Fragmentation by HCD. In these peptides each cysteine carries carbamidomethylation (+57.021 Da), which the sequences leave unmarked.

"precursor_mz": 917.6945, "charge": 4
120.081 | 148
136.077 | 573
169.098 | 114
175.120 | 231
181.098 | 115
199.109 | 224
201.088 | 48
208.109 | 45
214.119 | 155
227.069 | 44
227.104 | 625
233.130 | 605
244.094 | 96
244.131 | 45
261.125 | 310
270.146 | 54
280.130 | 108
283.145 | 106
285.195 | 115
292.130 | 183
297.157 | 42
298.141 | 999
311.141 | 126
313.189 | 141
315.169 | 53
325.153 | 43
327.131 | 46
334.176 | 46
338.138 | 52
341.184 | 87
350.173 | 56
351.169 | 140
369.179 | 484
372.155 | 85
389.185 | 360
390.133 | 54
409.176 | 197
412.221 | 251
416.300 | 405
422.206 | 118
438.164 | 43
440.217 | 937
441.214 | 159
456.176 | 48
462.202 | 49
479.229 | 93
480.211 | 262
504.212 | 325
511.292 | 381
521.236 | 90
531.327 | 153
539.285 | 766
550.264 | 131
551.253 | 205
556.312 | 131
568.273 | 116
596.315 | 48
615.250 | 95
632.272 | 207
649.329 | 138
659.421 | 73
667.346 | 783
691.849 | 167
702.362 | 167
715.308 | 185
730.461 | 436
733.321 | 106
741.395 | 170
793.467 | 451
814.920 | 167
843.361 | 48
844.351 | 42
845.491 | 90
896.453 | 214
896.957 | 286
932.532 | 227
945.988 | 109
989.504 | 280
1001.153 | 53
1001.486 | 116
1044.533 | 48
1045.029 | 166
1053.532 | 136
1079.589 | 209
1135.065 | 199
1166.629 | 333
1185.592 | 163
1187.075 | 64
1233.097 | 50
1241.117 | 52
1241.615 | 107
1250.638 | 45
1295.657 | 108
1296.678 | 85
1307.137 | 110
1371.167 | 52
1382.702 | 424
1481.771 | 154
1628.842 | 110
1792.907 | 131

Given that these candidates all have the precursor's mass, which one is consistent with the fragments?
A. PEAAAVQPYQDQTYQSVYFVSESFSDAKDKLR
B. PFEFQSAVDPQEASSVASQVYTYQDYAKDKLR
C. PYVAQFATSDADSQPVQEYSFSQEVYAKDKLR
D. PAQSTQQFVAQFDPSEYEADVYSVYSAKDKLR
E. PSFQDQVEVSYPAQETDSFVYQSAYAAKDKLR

A; PEAAAVQPYQDQTYQSVYFVSESFSDAKDKLR.

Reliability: very high
Marked peaks: 175.120 is y1 | 416.300 is y3 | 531.327 is y4 | 659.421 is y5 | 730.461 is y6 | 845.491 is y7 | 1079.589 is y9 | 1166.629 is y10 | 1295.657 is y11 | 1382.702 is y12 | 691.849 is y12 2+ | 1481.771 is y13 | 741.395 is y13 2+ | 1628.842 is y14 | 814.920 is y14 2+ | 896.453 is y15 2+ | 945.988 is y16 2+ | 989.504 is y17 2+ | 1053.532 is y18 2+ | 1135.065 is y19 2+ | 1185.592 is y20 2+ | 1307.137 is y22 2+ | 1371.167 is y23 2+ | 1001.153 is y25 3+ | 227.104 is b2 | 298.141 is b3 | 369.179 is b4 | 440.217 is b5 | 539.285 is b6 | 667.346 is b7 | 1044.533 is y18-H2O 2+ | 1045.029 is y18-NH3 2+ | 1241.117 is y21-NH3 2+ | 280.130 is b3-H2O | 351.169 is b4-H2O | 422.206 is b5-H2O | 649.329 is b7-H2O | 199.109 is a2 | 270.146 is a3 | 341.184 is a4 | 412.221 is a5 | 511.292 is a6 | 201.088 is int EA | 214.119 is int AAA | 233.130 is int PY-CO | 244.094 is int QD | 244.131 is int KD | 261.125 is int PY | 283.145 is int YF-CO | 292.130 is int YQ | 297.157 is int QSV-H2O | 311.141 is int YF | 313.189 is int AAAV | 315.169 is int QSV | 334.176 is int FVS | 350.173 is int SVY | 372.155 is int QDQ | 389.185 is int QPY | 480.211 is int TYQS | 504.212 is int PYQD | 521.236 is int QTYQ | 632.272 is int PYQDQ | 733.321 is int PYQDQT | 120.081 is immonium F | 136.077 is immonium Y | 896.957 is y15 2+ isotope | 1001.486 is y25 3+ isotope | 1241.615 is y21-NH3 2+ isotope